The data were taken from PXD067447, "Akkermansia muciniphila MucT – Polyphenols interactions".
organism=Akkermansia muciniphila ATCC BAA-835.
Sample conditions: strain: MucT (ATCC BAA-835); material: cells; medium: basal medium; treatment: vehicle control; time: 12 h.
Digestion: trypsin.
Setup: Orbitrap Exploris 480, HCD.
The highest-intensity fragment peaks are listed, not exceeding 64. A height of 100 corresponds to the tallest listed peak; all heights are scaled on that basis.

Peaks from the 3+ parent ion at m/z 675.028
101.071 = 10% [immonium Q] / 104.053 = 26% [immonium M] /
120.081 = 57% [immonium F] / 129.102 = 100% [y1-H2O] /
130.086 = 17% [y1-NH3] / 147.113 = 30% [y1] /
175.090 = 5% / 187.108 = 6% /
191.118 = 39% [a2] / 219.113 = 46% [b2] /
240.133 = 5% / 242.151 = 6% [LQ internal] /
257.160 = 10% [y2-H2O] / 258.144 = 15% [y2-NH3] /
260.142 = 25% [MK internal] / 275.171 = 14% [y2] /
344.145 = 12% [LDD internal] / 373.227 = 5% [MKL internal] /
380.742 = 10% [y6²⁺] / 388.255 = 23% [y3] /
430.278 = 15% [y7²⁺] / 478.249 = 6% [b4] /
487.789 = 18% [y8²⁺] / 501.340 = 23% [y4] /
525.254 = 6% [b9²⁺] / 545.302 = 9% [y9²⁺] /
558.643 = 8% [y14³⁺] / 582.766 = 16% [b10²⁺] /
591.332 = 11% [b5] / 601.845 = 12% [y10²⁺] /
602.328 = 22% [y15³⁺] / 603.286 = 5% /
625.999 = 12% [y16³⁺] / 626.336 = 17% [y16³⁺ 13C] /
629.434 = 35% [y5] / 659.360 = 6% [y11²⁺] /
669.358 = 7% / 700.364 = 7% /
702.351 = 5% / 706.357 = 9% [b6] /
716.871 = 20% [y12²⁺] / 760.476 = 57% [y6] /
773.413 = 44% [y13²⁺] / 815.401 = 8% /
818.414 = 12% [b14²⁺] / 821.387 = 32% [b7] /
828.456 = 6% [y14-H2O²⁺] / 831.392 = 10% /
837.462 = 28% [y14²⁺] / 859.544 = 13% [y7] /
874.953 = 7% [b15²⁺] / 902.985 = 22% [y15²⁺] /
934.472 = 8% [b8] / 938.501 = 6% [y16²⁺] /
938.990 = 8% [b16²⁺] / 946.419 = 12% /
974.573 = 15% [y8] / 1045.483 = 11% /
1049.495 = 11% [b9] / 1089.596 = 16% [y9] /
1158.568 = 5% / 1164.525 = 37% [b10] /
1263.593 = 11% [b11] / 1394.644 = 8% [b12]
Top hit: FAMKLDDLDDVMKILQK (confidence 0.99)
PTMs: none; Chemical formula: C90H151N21O27S2; Calculated mass: 2022.0530 Da; Bond coverage: 16 of 16; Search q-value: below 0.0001; Source protein: Uncharacterized protein (Amuc_0126, B2ULS6); Protein positions: 482-498; Observed mass: 2022.062 Da; Residues whose order the peaks leave open: none